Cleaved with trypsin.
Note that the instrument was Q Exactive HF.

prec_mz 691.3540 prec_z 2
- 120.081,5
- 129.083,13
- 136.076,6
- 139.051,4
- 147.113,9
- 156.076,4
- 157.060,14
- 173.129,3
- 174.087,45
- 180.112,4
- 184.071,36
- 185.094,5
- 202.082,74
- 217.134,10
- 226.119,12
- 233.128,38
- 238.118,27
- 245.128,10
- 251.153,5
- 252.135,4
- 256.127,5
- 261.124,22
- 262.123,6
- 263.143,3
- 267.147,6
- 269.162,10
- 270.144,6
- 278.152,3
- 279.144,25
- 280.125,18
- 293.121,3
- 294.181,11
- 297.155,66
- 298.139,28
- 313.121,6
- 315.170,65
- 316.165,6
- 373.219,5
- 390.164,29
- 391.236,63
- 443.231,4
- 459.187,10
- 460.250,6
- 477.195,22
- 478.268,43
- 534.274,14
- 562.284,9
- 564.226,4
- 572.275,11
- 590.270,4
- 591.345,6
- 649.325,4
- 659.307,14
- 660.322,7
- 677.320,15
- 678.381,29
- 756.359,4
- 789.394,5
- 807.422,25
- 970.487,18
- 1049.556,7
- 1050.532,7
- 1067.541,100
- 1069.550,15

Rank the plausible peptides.
- NSIPYESLSPFK	secure, 99%

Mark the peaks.
y_1: 147.113
y_2: 294.181
y_3: 391.236
y_4: 478.268
y_5: 591.345
y_6: 678.381
y_7: 807.422
y_8: 970.487
y_9: 1067.541
y_9^2+: 534.274
b_2: 202.082
b_3: 315.170
y_4-H2O: 460.250
b_2-H2O: 184.071
b_3-H2O: 297.155
b_3-NH3: 298.139
a_2: 174.087
internal PF-CO: 217.134
internal PY-CO: 233.128
internal PF: 245.128
internal PY: 261.124
internal PYE: 390.164
internal PYES: 477.195
imm F: 120.081
imm Y: 136.076